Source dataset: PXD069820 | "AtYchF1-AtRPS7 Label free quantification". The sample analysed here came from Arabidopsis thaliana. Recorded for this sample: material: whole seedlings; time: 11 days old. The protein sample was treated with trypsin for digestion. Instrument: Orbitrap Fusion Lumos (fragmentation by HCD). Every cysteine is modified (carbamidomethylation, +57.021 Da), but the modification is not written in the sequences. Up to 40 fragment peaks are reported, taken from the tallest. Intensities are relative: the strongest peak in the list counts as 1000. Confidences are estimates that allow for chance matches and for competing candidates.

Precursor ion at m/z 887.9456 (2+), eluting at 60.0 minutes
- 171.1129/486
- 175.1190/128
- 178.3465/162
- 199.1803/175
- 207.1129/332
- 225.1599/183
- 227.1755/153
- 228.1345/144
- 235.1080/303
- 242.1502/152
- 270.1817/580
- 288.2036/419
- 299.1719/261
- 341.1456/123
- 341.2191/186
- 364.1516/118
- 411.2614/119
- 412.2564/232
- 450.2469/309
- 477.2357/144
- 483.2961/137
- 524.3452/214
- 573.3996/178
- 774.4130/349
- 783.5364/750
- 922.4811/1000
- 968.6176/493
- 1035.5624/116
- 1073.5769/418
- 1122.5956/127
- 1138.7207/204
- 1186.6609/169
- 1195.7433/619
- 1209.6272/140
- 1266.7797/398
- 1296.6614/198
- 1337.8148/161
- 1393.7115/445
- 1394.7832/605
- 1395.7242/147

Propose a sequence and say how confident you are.
#1 AYFPSSSLPFIDFAGR (prob. 0.99)

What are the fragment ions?
* 175.1190 = y1
* 207.1129 = a2
* 235.1080 = b2
* 450.2469 = y4
* 922.4811 = y8
* 1035.5624 = y9
* 1122.5956 = y10
* 1209.6272 = y11
* 1296.6614 = y12
* 1393.7115 = y13